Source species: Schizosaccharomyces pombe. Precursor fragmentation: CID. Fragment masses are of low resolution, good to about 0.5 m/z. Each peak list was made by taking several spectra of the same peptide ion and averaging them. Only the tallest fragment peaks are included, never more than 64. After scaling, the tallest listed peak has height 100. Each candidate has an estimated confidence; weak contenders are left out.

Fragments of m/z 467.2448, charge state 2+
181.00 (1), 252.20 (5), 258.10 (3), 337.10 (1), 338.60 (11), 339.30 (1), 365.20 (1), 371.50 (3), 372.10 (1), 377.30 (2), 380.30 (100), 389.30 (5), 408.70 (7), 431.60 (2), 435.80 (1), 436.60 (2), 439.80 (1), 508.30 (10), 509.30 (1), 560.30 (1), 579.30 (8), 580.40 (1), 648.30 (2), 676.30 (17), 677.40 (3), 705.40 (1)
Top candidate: VGTPAMTTR (prob. 99%)
Modified residues: none
Molecular formula: C38H68N12O13S
Explained intensity: 85%
Bonds covered: 4 of 8
Source protein: Probable serine hydroxymethyltransferase, cytosolic (SPAC24C9.12c, O13972)
Residues: 388-396
Protein's organism: Schizosaccharomyces pombe
Assigned peaks:
mz,ion
338.60,y6^2
380.30,y7-18^2
389.30,y7^2
408.70,y8-18^2
508.30,y4
509.30,y4 iso1
579.30,y5
580.40,y5 iso1
676.30,y6
677.40,y6 iso1